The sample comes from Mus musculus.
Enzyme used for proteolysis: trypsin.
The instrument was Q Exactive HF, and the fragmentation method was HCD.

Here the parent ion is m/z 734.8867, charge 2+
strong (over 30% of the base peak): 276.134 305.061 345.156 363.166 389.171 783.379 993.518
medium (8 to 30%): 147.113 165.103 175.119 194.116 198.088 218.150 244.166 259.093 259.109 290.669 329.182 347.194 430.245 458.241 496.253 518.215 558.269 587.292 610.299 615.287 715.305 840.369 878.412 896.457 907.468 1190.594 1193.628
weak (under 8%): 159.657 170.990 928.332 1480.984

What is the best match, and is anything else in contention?
FQSLPLPAGPGTFH, 0.99

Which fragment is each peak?
b2-NH3 at 259.109; b2 at 276.134; int(QSL) at 329.182; b3-H2O at 345.156; b3 at 363.166; b4-H2O at 458.241; y5 at 558.269; y6 at 615.287; y8 at 783.379; y9 at 896.457; y10 at 993.518; y12 at 1193.628

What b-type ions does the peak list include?
b2 and b3.